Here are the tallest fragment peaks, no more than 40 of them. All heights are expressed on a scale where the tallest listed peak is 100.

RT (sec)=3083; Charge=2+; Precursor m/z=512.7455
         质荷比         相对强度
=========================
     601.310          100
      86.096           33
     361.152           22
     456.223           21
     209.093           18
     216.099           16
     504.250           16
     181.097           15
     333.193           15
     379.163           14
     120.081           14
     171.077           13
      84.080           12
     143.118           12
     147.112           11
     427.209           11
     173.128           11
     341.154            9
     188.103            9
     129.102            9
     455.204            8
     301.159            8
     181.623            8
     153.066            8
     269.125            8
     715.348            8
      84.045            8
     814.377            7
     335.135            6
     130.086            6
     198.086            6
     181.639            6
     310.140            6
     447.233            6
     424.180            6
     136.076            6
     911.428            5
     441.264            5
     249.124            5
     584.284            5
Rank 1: [Gln->pyro-Glu]-QPTNPGNWK
Confidence in the match: 99%
Mods: cyclisation to pyroglutamate on the N-terminus
Chemical formula: C46H65N13O14
Calculated mass: 1023.4774 Da
Intensity explained: 58%
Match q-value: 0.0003
From protein: Expressed protein (At2g20820, Q9SKT5)
Location: 49-57
Annotation:
* 147.112 = y1 +K
* 333.193 = y2 +W
* 447.233 = y3 +N
* 504.250 = y4 +G
* 601.310 = y5 +P
* 301.159 = y5^2
* 715.348 = y6 +N
* 209.093 = b2 +[Gln->pyro-Glu]-QP
* 310.140 = b3 +T
* 424.180 = b4 +N
* 129.102 = y1-H2O
* 130.086 = y1-NH3
* 584.284 = y5-NH3
* 84.045 = a1
* 181.097 = a2
* 188.103 = internal TN-CO
* 198.086 = internal TN-H2O
* 216.099 = internal TN
* 269.125 = internal NPG
* 455.204 = internal PGNW
* 84.080 = Imm-K-NH3

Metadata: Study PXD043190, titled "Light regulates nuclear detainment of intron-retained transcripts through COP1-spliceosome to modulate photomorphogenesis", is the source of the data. Material from Arabidopsis thaliana was analysed. Sample details: genotype: DCS2 overexpression (YFP tag); treatment: immunoprecipitation bait DCS2 (YFP tag). Digestion of the proteins employed trypsin. Instrument: Orbitrap Fusion, HCD.